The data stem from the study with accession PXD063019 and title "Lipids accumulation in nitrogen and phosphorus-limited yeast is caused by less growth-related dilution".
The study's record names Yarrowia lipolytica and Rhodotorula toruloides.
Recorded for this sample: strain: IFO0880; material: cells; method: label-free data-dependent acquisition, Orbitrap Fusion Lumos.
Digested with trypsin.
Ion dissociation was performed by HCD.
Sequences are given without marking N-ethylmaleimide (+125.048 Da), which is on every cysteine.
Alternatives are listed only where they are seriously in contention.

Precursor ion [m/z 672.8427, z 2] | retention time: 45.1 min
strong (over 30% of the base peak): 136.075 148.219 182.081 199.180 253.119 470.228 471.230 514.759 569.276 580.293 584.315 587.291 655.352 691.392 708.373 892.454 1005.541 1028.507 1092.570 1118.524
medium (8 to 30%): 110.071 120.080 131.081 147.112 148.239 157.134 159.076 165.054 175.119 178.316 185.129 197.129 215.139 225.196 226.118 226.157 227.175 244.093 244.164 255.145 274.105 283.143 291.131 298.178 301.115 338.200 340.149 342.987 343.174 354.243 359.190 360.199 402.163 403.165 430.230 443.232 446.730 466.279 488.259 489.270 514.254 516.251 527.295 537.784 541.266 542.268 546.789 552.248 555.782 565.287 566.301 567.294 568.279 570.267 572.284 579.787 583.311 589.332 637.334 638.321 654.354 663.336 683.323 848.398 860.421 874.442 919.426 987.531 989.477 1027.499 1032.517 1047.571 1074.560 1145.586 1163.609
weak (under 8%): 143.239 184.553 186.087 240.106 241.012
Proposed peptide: LIESHQPSISAY
Match confidence: very strong
Molecular formula: C60H93N15O20
Calculated monoisotopic mass: 1343.6721 Da
Precursor error: -1.0 ppm
Intensity explained: 29%
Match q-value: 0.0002
Precursor neutral mass: 1343.671 Da
Residues whose order the peaks leave open: S4-Q6, P7-S8
Interpreted peaks: 708.373: b6+, 182.081: y1+, 199.180: a2+, 1005.541: b9+, 1092.570: b10+, 1118.524: y10+, 892.454: b8+, 136.075: immonium Y, 253.119: y2+, 987.531: b9-H2O+, 537.784: b10-H2O++, 1163.609: b11+, 1074.560: b10-H2O+, 227.175: b2+, 110.071: immonium H, 340.149: y3+, 874.442: b8-H2O+, 298.178: internal PSI, 989.477: y9+, 1145.586: b11-H2O+, 546.789: b10++, 359.190: internal SISA, 446.730: b8++